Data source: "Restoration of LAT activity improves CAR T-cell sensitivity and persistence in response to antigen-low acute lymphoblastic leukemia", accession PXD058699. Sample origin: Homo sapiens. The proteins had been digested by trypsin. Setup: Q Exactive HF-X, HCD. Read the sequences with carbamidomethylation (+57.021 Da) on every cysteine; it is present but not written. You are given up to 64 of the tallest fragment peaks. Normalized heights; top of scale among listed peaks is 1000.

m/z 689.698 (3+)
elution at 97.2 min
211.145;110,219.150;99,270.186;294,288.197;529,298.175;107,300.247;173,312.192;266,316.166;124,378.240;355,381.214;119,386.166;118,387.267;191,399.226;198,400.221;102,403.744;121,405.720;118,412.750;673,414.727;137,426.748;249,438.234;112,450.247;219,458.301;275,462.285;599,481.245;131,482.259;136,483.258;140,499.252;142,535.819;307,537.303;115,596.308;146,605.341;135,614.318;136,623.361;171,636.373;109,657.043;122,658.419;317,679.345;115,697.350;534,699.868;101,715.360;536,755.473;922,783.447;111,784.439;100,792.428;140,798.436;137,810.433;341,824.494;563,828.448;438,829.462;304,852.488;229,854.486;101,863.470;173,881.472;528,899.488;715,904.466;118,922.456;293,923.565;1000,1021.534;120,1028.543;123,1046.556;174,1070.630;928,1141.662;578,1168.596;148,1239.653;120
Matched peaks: 288.197 y2+ +HK[+4.0251], 387.267 y3+ +V, 458.301 y4+ +A, 658.419 y6+ +SL, 755.473 y7+ +P, 378.240 y7++, 922.456 y8+ +S[+79.9663], 1021.534 y9+ +V, 1168.596 y10+ +F, 1239.653 y11+ +A, 312.192 b3+ +TPL, 399.226 b4+ +S, 614.318 b7+ +TGG, 715.360 b8+ +T, 828.448 b9+ +L, 899.488 b10+ +A, 1046.556 b11+ +F, 270.186 y2-H2O+, 824.494 y8-H3PO4+, 904.466 y8-H2O+, 412.750 y8-H3PO4++, 923.565 y9-H3PO4+, 462.285 y9-H3PO4++, 1070.630 y10-H3PO4+, 535.819 y10-H3PO4++, 1141.662 y11-H3PO4+, 829.462 y17-H3PO4++, 381.214 b4-H2O+, 482.259 b5-H2O+, 596.308 b7-H2O+, 697.350 b8-H2O+, 810.433 b9-H2O+, 881.472 b10-H2O+, 1028.543 b11-H2O+, 657.043 precursor-H3PO4+++, 211.145 int(PL), 298.175 int(PLS), 605.341 int(PSLAVH)
Best match: TPLSTGGTLAFVS[+79.9663]PSLAVHK[+4.0251] [0.90] / PTLSTGGTLAFVS[+79.9663]PSLAVHK[+4.0251] [0.05]
These differ by one swap of neighbours.
Modified residues: phosphorylation on S13 and a SILAC label on K20
Monoisotopic mass: 2066.0751 Da
Matched intensity: 79%
Neutral mass: 2066.072 Da